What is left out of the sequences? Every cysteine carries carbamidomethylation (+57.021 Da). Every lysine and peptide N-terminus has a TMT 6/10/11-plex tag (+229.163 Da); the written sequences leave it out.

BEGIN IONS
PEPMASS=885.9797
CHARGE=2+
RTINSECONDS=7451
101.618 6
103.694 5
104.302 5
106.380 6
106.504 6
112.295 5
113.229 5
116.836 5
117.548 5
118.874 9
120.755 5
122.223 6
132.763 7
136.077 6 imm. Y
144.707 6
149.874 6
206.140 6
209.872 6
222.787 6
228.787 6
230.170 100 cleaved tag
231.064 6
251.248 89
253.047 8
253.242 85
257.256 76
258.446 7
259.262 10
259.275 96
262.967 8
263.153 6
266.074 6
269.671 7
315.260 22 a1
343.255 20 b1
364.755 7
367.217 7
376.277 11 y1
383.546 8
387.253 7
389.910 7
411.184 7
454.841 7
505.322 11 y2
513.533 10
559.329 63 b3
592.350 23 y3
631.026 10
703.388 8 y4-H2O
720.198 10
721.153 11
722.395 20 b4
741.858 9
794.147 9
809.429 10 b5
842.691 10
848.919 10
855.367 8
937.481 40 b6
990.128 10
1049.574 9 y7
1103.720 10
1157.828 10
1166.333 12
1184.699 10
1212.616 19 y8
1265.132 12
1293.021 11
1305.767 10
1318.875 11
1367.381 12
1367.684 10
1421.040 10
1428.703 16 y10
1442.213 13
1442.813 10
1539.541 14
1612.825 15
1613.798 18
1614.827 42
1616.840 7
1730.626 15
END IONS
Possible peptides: {"ITDYSQLESEK": "99%"}
Matched intensity: 29%; From protein: Doublecortin domain-containing protein (MGAL_10B075955, A0A8B6D304); Residues: 77-87; Measured neutral mass: 1769.945 Da; Order not fixed by the main ion series: T2-D3, L7-E8

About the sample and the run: Sample: Mytilus galloprovincialis. Conditions of this sample: run type: fraction series; material: gills; mixed conditions: control, solvent control (acetone) and TDCPP 10 µg/L at 7 and 28 days; extract: high pH reversed-phase peptide fraction; fraction: fraction 3. Proteolysis: trypsin. Measured on LTQ Orbitrap Elite.